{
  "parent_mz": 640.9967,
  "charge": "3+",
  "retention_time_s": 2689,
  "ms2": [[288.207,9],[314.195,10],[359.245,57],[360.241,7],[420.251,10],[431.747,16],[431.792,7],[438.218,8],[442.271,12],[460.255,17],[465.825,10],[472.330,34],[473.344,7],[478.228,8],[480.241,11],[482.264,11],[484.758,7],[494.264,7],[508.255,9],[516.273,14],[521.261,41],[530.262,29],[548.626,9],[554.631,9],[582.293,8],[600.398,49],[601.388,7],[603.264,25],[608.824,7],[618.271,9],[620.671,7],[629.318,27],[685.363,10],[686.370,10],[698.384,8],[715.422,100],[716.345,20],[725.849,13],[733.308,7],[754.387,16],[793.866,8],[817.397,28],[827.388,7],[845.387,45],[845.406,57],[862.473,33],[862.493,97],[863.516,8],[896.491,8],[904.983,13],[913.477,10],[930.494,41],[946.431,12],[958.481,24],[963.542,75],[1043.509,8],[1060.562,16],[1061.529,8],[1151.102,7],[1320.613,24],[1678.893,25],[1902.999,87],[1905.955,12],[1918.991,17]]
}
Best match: IEKAGGEC(cam)LTFDQLALR
Confidence: near certain
Alternative assignments: none close
Mods: carbamidomethylation on C8
Molecular formula: C83H137N23O27S
Theoretical neutral mass: 1919.9775 Da
Matched intensity: 47%
Neutral mass: 1919.968 Da
Peaks accounted for: y2 (288.207); y3 (359.245); y7 2+ (431.747); b4 (442.271); y4 (472.330); y8 2+ (482.264); b10-H2O 2+ (521.261); b10 2+ (530.262); y5 (600.398); b7 (685.363); y6-NH3 (698.384); y6 (715.422); b13-H2O 2+ (716.345); b15 2+ (817.397); b8-H2O (827.388); b8 (845.387); y7 (862.473); b9 (958.481); y8 (963.542); y15 (1678.893)

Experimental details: The sample was sourced from Arabidopsis thaliana. Sample conditions: material: seedlings; time: 10 days; extract: anti-GFP immunoprecipitation. Protease: trypsin. The instrument was timsTOF Pro, and the fragmentation method was CID.